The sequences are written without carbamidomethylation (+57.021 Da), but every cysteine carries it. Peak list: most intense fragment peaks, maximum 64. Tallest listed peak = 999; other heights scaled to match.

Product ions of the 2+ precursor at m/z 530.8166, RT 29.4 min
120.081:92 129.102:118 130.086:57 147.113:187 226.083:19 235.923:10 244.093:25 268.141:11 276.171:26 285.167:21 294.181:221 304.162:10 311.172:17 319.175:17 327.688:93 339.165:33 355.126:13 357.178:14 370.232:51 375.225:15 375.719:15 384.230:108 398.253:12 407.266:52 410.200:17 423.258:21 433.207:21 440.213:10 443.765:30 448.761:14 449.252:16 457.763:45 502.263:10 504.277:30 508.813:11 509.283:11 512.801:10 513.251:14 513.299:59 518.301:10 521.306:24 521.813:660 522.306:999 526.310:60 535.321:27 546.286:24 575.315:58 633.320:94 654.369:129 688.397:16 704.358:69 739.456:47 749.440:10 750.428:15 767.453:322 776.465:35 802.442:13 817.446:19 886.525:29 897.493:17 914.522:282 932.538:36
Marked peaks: 147.113 [y1 +K]; 294.181 [y2 +F]; 407.266 [y3 +L]; 535.321 [y4 +Q]; 776.465 [y6 +LQ]; 285.167 [b2 +QR]; 398.253 [b3 +L]; 526.310 [b4 +Q]; 654.369 [b5 +Q]; 327.688 [b5++]; 767.453 [b6 +L]; 384.230 [b6++]; 914.522 [b7 +F]; 457.763 [b7++]; 129.102 [y1-H2O]; 130.086 [y1-NH3]; 276.171 [y2-H2O]; 518.301 [y4-NH3]; 268.141 [b2-NH3]; 509.283 [b4-NH3]; 319.175 [b5-NH3++]; 749.440 [b6-H2O]; 750.428 [b6-NH3]; 375.225 [b6-H2O++]; 375.719 [b6-NH3++]; 897.493 [b7-NH3]; 448.761 [b7-H2O++]; 449.252 [b7-NH3++]; 739.456 [a6]; 886.525 [a7]; 521.813 [precursor-H2O++]; 522.306 [precursor-NH3++]; 120.081 [imm(F)]
Match: QRLQQLFK, probability 0.99
Calculated mass: 1059.6189 Da
Mass error: -0.3 ppm
Intensity explained: 83%
Precursor neutral mass: 1059.619 Da

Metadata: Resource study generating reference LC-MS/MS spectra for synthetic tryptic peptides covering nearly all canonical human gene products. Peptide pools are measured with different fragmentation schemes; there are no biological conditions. Recorded for this sample: run type: standard. The experiment used HCD for fragmentation. Origin: chemical peptide synthesis.